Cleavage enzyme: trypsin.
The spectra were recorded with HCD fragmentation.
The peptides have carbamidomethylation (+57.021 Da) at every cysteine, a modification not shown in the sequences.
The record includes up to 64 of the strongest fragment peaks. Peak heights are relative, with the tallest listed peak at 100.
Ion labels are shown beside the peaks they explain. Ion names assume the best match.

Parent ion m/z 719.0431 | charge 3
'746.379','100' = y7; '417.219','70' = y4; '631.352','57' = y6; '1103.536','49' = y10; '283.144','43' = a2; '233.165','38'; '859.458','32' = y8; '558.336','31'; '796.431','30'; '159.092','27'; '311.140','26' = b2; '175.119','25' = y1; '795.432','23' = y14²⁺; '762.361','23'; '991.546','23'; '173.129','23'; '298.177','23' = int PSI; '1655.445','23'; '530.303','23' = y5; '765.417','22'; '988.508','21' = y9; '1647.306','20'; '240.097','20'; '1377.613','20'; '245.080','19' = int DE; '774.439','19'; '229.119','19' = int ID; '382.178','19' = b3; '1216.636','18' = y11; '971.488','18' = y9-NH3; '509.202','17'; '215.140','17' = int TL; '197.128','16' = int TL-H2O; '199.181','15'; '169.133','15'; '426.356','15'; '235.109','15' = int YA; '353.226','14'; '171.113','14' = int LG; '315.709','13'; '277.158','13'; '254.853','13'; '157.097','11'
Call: FYAPSIIFIDEIDTLGGQR [high, 99%]
Elemental formula: C100H151N23O30; Share of listed intensity explained: 59%; Cleavages seen: 12 of 18